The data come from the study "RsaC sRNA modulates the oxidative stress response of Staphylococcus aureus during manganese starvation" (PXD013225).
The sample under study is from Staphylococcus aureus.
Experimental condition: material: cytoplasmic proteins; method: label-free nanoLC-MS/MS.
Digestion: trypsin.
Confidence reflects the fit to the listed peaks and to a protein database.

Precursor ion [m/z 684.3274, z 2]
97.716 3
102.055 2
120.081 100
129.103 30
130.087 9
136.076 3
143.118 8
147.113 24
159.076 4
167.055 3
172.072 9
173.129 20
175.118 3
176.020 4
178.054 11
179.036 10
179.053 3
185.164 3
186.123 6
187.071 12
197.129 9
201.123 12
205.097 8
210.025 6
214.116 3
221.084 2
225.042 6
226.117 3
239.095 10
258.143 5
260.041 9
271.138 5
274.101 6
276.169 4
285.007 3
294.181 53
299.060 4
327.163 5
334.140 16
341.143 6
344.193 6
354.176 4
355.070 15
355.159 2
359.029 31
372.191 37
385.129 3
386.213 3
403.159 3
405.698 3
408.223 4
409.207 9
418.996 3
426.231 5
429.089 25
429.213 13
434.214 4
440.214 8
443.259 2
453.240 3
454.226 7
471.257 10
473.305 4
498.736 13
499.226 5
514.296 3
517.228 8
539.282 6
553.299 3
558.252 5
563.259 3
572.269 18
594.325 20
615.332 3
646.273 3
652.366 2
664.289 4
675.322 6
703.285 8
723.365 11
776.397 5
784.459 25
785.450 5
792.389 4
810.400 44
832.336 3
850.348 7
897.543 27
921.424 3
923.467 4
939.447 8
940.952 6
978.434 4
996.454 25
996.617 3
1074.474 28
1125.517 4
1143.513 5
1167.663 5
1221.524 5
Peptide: [Gln->pyro-Glu]-QLFGESEGKDFK
Confidence: 99%
Next best: n/a
Modifications: cyclisation to pyroglutamate on the N-terminus; Mass error: -0.2 ppm; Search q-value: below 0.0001; From protein: Glucose-6-phosphate isomerase (pgi, P64194); Neutral mass: 1366.640 Da
Peak annotations: 102.055: imm(E) | 120.081: imm(F) | 129.103: y1-H2O | 130.087: y1-NH3 | 147.113: y1 | 159.076: GE-CO internal | 186.123: GK internal | 187.071: GE internal | 197.129: a2 | 205.097: FG internal | 274.101: GES internal | 276.169: y2-H2O | 294.181: y2 | 334.140: FGE internal | 344.193: a3 | 354.176: b3-H2O | 355.159: b3-NH3 | 372.191: b3 | 405.698: y7 2+ | 409.207: y3 | 429.213: b4 | 498.736: y9 2+ | 558.252: b5 | 563.259: y10-H2O 2+ | 572.269: y10 2+ | 594.325: y5 | 675.322: precursor-H2O 2+ | 723.365: y6 | 792.389: y7-H2O | 810.400: y7 | 921.424: y8-H2O | 939.447: y8 | 996.454: y9 | 1074.474: b10 | 1125.517: y10-H2O
Probably mixed in: SLGNVIVPDQVVK/2 at m/z 684.40, with 201.123: b2 | 258.143: b3 | 471.257: b5 | 473.305: y4 | 784.459: y7 | 897.543: y8